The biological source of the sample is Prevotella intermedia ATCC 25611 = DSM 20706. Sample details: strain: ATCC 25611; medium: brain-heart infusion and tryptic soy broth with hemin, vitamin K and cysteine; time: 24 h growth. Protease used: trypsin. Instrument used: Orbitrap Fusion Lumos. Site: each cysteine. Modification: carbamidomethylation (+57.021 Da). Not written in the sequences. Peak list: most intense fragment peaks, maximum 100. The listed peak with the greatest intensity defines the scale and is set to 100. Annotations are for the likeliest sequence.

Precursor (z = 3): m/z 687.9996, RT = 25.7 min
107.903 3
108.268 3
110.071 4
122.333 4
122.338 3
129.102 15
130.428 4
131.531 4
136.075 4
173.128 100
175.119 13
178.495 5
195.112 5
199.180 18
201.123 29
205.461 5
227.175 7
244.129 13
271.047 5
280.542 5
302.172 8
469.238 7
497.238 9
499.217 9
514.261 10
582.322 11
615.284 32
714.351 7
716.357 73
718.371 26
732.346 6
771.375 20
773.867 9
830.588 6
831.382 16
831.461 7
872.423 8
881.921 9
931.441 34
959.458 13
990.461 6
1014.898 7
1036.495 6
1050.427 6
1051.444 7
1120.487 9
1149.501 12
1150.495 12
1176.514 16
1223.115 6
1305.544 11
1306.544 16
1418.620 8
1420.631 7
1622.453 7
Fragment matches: y1 175.119, y5 615.284, y6 714.351, y7 771.375, y8 872.423, y9 959.458, y11 1176.514, y12 1305.544, y13 1418.620, y14^2 773.867, y15^2 831.382, y17^2 931.441, b2 201.123, b3 302.172, a2 173.128, internal DK 244.129, imm H 110.071, y12 isotope 1306.544
Rank 1: TVTVDKLEGCSTGVSTHDR
ID confidence: near certain, 99%
Alternative assignments: none found
Mass error: -1.3 ppm | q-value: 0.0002 | From protein: Riboflavin biosynthesis protein RibBA (ribBA, A0A2A6EET6) | Protein positions: 89-107 | Protein's organism: Prevotella intermedia | Specificity: one end was not made by the enzyme | Order not shown by the fragments: T1-V2, G9-C10, S15-D18